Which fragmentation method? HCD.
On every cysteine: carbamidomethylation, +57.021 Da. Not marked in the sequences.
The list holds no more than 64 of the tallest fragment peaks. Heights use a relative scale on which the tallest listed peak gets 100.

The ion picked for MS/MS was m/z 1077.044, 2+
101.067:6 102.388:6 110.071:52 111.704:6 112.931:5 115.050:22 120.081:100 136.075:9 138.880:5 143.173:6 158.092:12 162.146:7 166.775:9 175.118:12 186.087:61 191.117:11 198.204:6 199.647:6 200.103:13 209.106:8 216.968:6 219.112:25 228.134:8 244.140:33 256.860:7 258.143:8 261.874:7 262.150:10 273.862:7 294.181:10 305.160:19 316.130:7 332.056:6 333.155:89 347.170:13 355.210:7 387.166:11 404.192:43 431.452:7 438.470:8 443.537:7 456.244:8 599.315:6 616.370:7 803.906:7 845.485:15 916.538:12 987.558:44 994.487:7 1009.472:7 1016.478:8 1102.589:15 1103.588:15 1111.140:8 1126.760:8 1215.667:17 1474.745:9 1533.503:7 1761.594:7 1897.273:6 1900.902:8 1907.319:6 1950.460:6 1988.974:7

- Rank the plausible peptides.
  [Carbamyl]-AAFAQFGSDLDAATQQLLSR
Match probability: 99%
Lower-ranked matches: none

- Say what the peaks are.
  m/z 120.081: imm(F)
m/z 333.155: b3
m/z 186.087: b2
m/z 987.558: y9
m/z 404.192: b4
m/z 244.140: y2-18
m/z 219.112: int(AF)
m/z 115.050: b1
m/z 305.160: a3
m/z 1215.667: y11
m/z 1103.588: y10+i
m/z 1102.589: y10
m/z 845.485: y7
m/z 347.170: int(FAQ)
m/z 200.103: int(AQ)
m/z 158.092: a2
m/z 175.118: y1
m/z 191.117: int(AF-28)
m/z 262.150: y2
m/z 1474.745: y14
m/z 616.370: y5

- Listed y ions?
  y1, y2, y5, y7, y9, y10, y11 and y14.